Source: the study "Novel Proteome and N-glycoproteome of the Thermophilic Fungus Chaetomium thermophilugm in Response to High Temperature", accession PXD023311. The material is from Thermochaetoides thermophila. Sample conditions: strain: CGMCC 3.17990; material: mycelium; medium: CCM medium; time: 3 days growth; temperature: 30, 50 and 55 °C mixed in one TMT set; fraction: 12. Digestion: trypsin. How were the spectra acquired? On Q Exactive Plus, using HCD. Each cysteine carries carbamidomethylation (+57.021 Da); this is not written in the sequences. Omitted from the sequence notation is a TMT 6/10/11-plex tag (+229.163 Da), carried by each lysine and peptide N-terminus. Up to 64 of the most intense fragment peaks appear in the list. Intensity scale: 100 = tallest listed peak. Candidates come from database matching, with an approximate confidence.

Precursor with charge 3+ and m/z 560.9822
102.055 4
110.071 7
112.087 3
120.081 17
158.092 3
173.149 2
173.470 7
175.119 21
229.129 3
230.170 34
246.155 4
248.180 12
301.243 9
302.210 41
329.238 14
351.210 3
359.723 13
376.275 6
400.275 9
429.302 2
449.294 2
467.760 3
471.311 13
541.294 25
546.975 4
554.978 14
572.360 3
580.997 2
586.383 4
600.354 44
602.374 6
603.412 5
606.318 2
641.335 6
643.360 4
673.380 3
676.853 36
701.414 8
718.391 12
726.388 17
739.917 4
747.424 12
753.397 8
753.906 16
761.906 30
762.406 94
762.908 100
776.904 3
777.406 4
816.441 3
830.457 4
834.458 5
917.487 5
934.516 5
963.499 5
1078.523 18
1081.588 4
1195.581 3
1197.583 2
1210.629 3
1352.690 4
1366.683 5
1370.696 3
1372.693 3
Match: VAAEFSEDKAR (0.99)
PTMs: only the fixed ones
Mass error: -0.0 ppm
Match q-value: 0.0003
Source protein: Peptidyl-prolyl cis-trans isomerase (CTHT_0070070, G0SHH8)
Protein's organism: Chaetomium thermophilum
Annotated peaks: 600.35 = b4 | 302.21 = y3^2 | 676.85 = y10^2 | 230.17 = whole tag | 541.29 = y7^2 | 175.12 = y1 | 1078.52 = b8 | 120.08 = F immonium | 753.91 = b10^2 | 554.98 = precursor-H2O^3 | 329.24 = b1 | 471.31 = b3 | 359.72 = y4^2 | 718.39 = b9^2 | 747.42 = b5 | 400.28 = b2 | 301.24 = a1 | 701.41 = y4-NH3 | 641.34 = y9^2 | 934.52 = y6 | 834.46 = b6 | 603.41 = y3 | 917.49 = y6-NH3 | 963.50 = b7 | 1081.59 = y7 | 1352.69 = y10 | 586.38 = y3-NH3 | 102.06 = E immonium | 830.46 = y5-NH3 | 246.16 = y2 | 467.76 = y6^2 | 572.36 = a4 | 229.13 = y2-NH3 | 351.21 = y4-NH3^2 | 816.44 = b6-H2O | 1210.63 = y8 | 158.09 = y1-NH3 | 112.09 = R-NH3 immonium | 429.30 = internal KA